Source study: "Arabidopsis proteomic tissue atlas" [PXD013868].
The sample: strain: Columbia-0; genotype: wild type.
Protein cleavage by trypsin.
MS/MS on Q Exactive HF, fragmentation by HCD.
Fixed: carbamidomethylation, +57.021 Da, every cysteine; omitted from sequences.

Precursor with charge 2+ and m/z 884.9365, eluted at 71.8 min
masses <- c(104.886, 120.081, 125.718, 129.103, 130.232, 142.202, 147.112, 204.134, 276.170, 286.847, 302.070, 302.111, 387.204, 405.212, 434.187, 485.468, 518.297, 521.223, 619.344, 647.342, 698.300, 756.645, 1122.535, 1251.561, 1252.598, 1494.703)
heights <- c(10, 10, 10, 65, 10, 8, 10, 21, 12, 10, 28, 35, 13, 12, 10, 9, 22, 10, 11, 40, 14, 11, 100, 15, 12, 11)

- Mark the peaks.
  y1 147.112
y2 204.134
y4 434.187
y6 698.300
y10 1122.535
y11 1251.561
b2 276.170
b3 405.212
b4 518.297
b5 647.342
y1-H2O 129.103
b3-H2O 387.204
a5 619.344
immonium F 120.081

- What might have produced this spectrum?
    KFEIEPVEVTYDDGK - near certain, 99%

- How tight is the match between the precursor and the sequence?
  The calculated m/z comes out at 884.9356, for an error of +1.0 ppm.

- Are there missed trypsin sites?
  Yes, 1; the enzyme did not cut after K1.